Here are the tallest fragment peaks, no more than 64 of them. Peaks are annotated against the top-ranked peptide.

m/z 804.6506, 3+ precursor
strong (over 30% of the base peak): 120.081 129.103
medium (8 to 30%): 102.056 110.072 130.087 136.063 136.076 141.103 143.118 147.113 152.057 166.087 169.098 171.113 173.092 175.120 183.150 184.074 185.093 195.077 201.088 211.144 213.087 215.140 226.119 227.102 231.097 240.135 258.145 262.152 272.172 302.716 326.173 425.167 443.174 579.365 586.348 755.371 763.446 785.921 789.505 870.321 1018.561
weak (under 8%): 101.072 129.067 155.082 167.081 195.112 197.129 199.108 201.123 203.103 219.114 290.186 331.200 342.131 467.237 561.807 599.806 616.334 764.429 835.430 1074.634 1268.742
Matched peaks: {"Imm-F": 120.08, "y1-H2O": 129.10, "Imm-E": 102.06, "b2-H2O": 240.14, "y1": 147.11, "b2": 258.15, "y1-NH3": 130.09, "y14-H3PO4++": 870.32, "y3++": 203.10}
Match: KEAFVFS[+79.9663]DDEDDEEDREEK [60%]
Observed mass: 2410.930 Da

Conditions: The sample was prepared from Neurospora crassa. Recorded for this sample: strain: FGSC 2489; genotype: wild type; medium: Vogel's salts, pre-grown on 2% sucrose; treatment: cellobiose; dose: 0.5%; time: 2 minute; extract: IMAC phosphopeptide enrichment. Peptides were produced with trypsin as the protease. The spectra were recorded on Q Exactive.